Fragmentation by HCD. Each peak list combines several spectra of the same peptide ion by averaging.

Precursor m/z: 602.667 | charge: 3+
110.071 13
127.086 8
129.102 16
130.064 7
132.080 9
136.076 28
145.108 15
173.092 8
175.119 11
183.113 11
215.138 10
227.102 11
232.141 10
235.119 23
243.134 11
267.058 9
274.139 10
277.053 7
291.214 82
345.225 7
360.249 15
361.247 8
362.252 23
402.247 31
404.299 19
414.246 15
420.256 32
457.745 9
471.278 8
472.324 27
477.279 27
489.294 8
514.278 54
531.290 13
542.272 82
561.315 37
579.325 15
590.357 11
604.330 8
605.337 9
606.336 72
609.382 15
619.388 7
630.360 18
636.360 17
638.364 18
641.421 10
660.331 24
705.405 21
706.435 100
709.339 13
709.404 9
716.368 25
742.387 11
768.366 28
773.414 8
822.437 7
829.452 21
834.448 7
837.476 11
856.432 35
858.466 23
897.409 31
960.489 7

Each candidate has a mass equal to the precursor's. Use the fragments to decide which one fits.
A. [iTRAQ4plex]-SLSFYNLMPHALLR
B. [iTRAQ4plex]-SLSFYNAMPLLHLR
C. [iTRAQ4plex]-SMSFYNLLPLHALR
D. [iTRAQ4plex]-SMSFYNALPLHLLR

A, peptide [iTRAQ4plex]-SLSFYNLMPHALLR. Per candidate, the matched b and y ions number 10 for A, 6 for B, 5 for C and 3 for D.

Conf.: 99%
Fragment assignments: {"110.07": "Imm-H", "136.08": "Imm-Y", "145.11": "intact tag", "175.12": "y1", "232.14": "b1", "345.23": "b2", "414.25": "b3-H2O", "472.32": "y4", "561.32": "b4-H2O", "579.33": "b4", "609.38": "y5", "706.44": "y6", "742.39": "b5", "837.48": "y7", "856.43": "b6"}